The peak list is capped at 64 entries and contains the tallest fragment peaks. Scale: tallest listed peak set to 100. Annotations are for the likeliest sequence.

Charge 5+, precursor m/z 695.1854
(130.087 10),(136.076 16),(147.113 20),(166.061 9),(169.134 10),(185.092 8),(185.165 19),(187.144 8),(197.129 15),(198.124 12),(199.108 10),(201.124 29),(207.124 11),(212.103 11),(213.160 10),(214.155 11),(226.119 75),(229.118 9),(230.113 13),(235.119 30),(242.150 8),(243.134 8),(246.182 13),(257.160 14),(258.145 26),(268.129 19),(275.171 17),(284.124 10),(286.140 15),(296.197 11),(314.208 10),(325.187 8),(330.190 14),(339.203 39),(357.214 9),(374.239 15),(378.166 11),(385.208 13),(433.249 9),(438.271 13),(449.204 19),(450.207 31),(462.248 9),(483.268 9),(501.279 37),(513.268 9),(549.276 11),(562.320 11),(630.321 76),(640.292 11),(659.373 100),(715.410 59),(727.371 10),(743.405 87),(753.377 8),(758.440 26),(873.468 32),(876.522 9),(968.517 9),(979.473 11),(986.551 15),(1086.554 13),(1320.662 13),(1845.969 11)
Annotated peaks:
y(6)	659.373
b(6)	743.405
b(5)	630.321
internal PQ	226.119
a(6)	715.410
internal LPQ	339.203
b(4)	501.279
y(8)	873.468
internal PH	235.119
internal VT	201.124
y(2)-NH3	258.145
y(7)	758.440
y(1)	147.113
internal PST-H2O	268.129
internal LV-CO	185.165
y(2)	275.171
y(9)	986.551
internal PST	286.140
internal VP	197.129
y(3)	374.239
y(2)-H2O	257.160
y(6)²⁺	330.190
internal PQLV	438.271
internal VPST	385.208
internal PQ-CO	198.124
internal LVT-H2O	296.197
internal PH-CO	207.124
internal PN	212.103
internal QL-CO	214.155
y(5)	562.320
y(1)-NH3	130.087
internal VP-CO	169.134
internal LV	213.160
internal LVT	314.208
internal GPE	284.124
y(3)-NH3	357.214
internal LD	229.118
b(8)	968.517
internal PSTVQ	513.268
b(4)-H2O	483.268
internal HPNL	462.248
internal EL	243.134
internal PNL	325.187
internal PS	185.092
internal QL	242.150
Proposed peptide: RKTDELPQLVTLPHPNLHGPEILDVPSTVQK - 90%
Theoretical neutral mass: 3470.8886 Da
Precursor error: +0.6 ppm
Intensity explained: 81%
Cleavages seen: 12 of 30
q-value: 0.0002
Protein: Fibronectin (FN1, Q28377)
Order taken from the database: R1-D4, P7-Q8, L9-I22, S27-T28

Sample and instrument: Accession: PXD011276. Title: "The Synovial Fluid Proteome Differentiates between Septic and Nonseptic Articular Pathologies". Sample: Equus caballus. For digestion, trypsin was used. Note that the instrument was Q Exactive.